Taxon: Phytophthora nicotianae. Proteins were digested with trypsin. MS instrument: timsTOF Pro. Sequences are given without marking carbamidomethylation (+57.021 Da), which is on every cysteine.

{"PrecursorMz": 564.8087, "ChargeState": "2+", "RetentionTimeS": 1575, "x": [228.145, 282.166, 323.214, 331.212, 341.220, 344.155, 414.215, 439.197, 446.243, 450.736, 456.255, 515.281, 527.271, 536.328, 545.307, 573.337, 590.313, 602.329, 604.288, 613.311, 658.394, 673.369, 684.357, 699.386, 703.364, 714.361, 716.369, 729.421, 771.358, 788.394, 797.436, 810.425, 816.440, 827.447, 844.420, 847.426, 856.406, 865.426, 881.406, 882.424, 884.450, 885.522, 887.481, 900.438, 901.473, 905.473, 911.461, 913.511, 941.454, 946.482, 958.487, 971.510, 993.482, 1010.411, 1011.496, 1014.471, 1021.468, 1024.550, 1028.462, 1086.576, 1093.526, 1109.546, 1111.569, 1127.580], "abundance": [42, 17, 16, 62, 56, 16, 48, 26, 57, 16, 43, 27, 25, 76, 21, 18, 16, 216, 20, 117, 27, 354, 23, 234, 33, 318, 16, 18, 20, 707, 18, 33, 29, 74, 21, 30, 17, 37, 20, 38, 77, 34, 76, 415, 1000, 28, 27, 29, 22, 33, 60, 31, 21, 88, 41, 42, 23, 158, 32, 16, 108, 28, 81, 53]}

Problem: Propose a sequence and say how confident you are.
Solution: NLLDAGVDGVR (0.99)

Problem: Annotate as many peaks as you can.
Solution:
323.21: b3-H2O
331.21: y3
341.22: b3
446.24: y4
456.26: b4
545.31: y5
602.33: y6
673.37: y7
771.36: y8-NH3
788.39: y8
884.45: y9-NH3
901.47: y9

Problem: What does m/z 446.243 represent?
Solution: You are looking at y4 at m/z 446.243, which corresponds to the last 4 residues (DGVR), charge 1+.

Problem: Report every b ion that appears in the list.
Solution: b3 and b4.

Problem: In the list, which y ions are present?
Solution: y3, y4, y5, y6, y7, y8 and y9.